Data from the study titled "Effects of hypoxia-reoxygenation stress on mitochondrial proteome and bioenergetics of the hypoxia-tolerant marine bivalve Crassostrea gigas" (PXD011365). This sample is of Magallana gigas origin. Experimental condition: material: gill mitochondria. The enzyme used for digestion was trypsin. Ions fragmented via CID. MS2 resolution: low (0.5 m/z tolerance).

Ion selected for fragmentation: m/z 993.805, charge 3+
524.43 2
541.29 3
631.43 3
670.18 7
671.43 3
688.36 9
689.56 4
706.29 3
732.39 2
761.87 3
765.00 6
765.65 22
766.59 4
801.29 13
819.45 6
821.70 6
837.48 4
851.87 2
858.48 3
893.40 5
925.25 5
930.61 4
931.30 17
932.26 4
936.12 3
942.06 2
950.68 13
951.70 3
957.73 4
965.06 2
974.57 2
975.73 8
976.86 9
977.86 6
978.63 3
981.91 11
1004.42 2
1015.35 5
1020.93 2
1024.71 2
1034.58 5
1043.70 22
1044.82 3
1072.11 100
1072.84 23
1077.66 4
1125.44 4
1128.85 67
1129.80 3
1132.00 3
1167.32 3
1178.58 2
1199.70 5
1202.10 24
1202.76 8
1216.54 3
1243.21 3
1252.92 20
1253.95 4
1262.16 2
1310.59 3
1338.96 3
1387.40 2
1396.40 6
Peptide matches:
1) STN[Deamidated]GDTFLGGEDFDNALVTFLANEFKR (confidence 90%)
Modifications: deamidation on N3 | Intensity explained: 51% | Observed mass: 2978.393 Da | Order not fixed by the main ion series: S1-T2, N3-D5, G10-E11, D12-T19, F20-R27
Ions assigned: 706.29 [b(7)-18] | 837.48 [b(8)] | 931.30 [y(25)^3+] | 950.68 [y(16)^2+] | 1024.71 [y(8)] | 1043.70 [y(18)^2+] | 1072.11 [y(19)^2+] | 1128.85 [y(20)^2+] | 1202.10 [y(21)^2+] | 1252.92 [y(22)^2+] | 1396.40 [y(25)^2+]